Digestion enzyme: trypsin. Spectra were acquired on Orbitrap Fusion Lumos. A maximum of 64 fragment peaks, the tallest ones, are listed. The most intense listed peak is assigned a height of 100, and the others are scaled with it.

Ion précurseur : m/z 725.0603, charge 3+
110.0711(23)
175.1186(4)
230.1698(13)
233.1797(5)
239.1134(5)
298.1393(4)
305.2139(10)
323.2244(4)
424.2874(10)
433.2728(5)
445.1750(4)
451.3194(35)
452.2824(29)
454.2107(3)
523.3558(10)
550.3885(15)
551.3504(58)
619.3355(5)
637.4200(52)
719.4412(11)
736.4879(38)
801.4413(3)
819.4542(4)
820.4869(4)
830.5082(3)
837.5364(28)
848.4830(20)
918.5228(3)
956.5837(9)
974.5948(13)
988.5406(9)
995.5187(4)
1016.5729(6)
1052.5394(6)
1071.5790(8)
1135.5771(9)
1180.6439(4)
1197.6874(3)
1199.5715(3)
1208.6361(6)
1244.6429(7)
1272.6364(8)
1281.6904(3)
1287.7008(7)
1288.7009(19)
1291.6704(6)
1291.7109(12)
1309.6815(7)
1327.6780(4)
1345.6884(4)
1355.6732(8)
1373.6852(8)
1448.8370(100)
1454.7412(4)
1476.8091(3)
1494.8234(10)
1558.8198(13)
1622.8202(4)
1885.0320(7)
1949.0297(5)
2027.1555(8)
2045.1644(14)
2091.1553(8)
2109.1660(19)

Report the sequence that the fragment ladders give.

The precursor is at m/z 725.0603, its charge is 3+, and its neutral mass is 2172.159 Da.

y ladder, starting at 19.018 for water plus a proton, read from the C-terminus:
y1 451.3194: +432.3016 = K(+304.21)
y2 550.3885: +99.0691 = V
y3 637.4200: +87.0315 = S
y4 736.4879: +99.0679 = V
y5 837.5364: +101.0485 = T
y6 974.5948: +137.0584 = H
y(n) 1454.7412: +480.1464 = a gap of unknown composition
y(n) 1622.8202: +168.0790 = maybe A + P; order not shown
Gap from the last y ion to MH+: 550.35 = maybe F + V, after taking off the terminal +304.21; order not shown

For the b series, read from the N-terminus and start from a proton (1.007):
b1 452.2824: +451.2751 = F with the terminal +304.21
b2 551.3504: +99.0680 = V
b4 719.4412: +168.0908 = maybe A + P; order not shown
b5 848.4830: +129.0418 = E
b6 995.5187: +147.0357 = M(+15.99)
b7 1052.5394: +57.0207 = G
b8 1199.5715: +147.0321 = M(+15.99)

These singly charged ions give only part of the sequence: [TMTpro]-FV[gap 168.0908]EM[Oxidation]GM[Oxidation]HTVSVK[TMTpro].

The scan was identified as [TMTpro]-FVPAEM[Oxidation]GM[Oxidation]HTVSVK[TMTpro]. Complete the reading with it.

Gap 168.0908 -> PA (168.090)
Total: 2172.157 Da calculated, 2172.159 Da from the precursor.

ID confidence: high
Matched peaks: {"H immonium": 110.0711, "int HT": 239.1134, "int PAE": 298.1393, "tag ion": 305.2139, "a1": 424.2874, "int PAEM[Oxidation]": 445.1750, "y1": 451.3194, "b1": 452.2824, "a2": 523.3558, "y2": 550.3885, "b2": 551.3504, "y3": 637.4200, "b4": 719.4412, "y4": 736.4879, "a5": 820.4869, "y5": 837.5364, "b5": 848.4830, "y6-18": 956.5837, "y6": 974.5948, "b7-64": 988.5406, "b6": 995.5187, "b7": 1052.5394, "b8-64": 1135.5771, "b8": 1199.5715, "b9-64": 1272.6364, "b10-64": 1373.6852, "y10": 1454.7412, "y12-64": 1558.8198, "y12": 1622.8202}